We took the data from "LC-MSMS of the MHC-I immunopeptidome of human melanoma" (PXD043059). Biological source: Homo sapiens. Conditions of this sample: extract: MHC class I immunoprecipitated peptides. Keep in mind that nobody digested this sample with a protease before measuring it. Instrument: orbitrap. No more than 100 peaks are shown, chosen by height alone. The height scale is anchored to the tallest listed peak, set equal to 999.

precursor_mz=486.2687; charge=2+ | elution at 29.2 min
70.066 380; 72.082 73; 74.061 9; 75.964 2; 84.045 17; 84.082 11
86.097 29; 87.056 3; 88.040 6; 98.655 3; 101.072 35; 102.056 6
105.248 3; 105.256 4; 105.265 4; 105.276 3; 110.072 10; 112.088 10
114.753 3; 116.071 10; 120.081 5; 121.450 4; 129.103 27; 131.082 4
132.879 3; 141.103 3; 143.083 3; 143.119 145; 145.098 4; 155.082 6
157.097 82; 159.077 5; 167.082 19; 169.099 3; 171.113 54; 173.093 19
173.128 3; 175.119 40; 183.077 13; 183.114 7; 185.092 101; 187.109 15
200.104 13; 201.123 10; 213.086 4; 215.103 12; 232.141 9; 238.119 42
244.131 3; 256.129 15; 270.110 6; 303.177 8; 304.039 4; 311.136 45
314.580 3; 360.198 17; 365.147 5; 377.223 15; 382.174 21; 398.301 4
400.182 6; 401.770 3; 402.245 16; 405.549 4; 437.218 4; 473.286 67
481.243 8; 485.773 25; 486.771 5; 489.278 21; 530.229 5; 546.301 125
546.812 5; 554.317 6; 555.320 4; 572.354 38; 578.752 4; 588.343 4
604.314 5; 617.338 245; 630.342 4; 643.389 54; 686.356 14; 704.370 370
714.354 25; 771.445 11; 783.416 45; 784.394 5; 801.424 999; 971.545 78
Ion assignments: 175.119 y1 +R, 303.177 y2 +Q, 402.245 y3 +V, 489.278 y4 +S, 546.301 y5 +G, 617.338 y6 +A, 704.370 y7 +S, 801.424 y8 +P, 171.113 b2 +AV, 686.356 y7-H2O, 783.416 y8-H2O, 784.394 y8-NH3, 143.119 a2, 131.082 int. SA-CO, 157.097 int. PS-CO, 159.077 int. SA, 167.082 int. PS-H2O, 169.099 int. SV-H2O, 185.092 int. PS, 187.109 int. SV, 238.119 int. PSA-H2O, 244.131 int. GSV, 256.129 int. PSA, 400.182 int. PSAGS, 70.066 imm(P), 72.082 imm(V), 84.045 imm(Q-NH3), 101.072 imm(Q), 112.088 imm(R-NH3)
Candidate sequences:
* AVPSAGSVQR (99%)
PTMs: none; Elemental formula: C40H70N14O14; Precursor mass error: +3.3 ppm; Share of listed intensity explained: 80%; Species: Homo sapiens; Precursor neutral mass: 970.523 Da